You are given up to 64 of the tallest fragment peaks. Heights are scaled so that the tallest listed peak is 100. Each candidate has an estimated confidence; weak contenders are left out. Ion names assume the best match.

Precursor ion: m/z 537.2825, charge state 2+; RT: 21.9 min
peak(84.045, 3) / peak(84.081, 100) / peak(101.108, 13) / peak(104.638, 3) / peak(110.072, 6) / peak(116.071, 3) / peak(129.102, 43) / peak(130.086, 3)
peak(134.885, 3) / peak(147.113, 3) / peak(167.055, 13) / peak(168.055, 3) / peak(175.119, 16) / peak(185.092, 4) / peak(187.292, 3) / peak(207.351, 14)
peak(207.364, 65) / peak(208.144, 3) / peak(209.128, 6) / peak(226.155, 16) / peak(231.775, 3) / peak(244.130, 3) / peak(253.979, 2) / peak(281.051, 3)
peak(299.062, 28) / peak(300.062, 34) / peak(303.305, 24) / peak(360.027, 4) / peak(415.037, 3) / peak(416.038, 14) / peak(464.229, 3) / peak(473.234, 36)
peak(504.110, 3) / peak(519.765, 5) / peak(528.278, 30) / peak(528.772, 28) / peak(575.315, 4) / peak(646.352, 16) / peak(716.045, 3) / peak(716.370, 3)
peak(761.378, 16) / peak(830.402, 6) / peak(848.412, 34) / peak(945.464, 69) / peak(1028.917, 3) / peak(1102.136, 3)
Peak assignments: 175.119 y1 +R, 575.315 y5, 646.352 y6 +A, 761.378 y7 +D, 848.412 y8 +S, 945.464 y9 +P, 473.234 y9++, 226.155 b2 +KP, 830.402 y8-H2O, 464.229 y9-H2O++, 208.144 b2-H2O, 209.128 b2-NH3, 101.108 a1, 528.278 prec-H2O++, 528.772 prec-NH3++, 185.092 int(PS), 84.045 imm. E-H2O, 84.081 imm. K-NH3
Peptide candidates:
#1 KPSDASAIER (0.99)
PTMs: none; Error: -0.8 ppm; Matched intensity: 57%; Backbone bonds with an ion: 6 of 9; From protein: USP6 N-terminal-like protein (Usp6nl, Q80XC3); Location: 487-496; Species: Mus musculus; Stretches of unproven order: S6-E9

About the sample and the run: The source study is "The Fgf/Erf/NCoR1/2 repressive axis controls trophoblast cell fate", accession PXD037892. The sample analysed here came from Mus musculus. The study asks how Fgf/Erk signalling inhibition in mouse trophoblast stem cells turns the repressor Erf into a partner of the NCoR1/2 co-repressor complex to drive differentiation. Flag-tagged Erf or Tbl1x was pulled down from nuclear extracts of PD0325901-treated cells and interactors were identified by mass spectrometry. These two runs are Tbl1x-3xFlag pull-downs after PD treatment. Sample details: strain: TSGFP trophoblast stem cell line; material: trophoblast stem cells; genotype: Tbl1x-3xFlag overexpression; treatment: PD0325901; dose: 3 µM; extract: anti-FLAG co-immunoprecipitation of nuclear extract, on-bead digest; method: Q Exactive HF. Cleavage enzyme: trypsin. Fragmentation type: HCD.